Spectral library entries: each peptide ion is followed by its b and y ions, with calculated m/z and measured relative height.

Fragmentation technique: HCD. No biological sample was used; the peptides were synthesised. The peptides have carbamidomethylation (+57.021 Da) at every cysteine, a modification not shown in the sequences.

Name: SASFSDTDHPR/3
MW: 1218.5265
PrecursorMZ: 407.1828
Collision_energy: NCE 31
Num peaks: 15
159.076 57 b2
175.119 28 y1
205.119 6 y3(2+)
246.108 5 b3
272.172 53 y2
313.156 10 y5(2+)
370.670 11 y6(2+)
409.231 49 y3
414.186 52 y7(2+)
487.720 23 y8(2+)
524.258 18 y4
531.236 19 y9(2+)
625.305 37 y5
740.332 28 y6
827.364 100 y7

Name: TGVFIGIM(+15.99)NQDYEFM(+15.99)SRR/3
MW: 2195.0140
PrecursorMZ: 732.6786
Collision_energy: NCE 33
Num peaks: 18
159.076 42 b2
175.119 21 y1
258.145 100 b3
331.220 2 y2
405.213 31 b4
502.735 21 y7(2+)
518.297 4 b5
624.277 4 y9(2+)
681.299 12 y10(2+)
712.356 5 y5
754.816 19 y11(2+)
811.359 12 y12(2+)
839.869 98 y13(2+)
841.398 3 y6
896.411 34 y14(2+)
969.945 31 y15(2+)
1004.462 14 y7
1019.480 4 y16(2+)

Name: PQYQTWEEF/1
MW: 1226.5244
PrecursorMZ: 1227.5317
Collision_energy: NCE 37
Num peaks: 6
166.086 4 y1
226.119 100 b2
295.129 1 y2
389.182 30 b3
517.241 9 b4
618.288 2 b5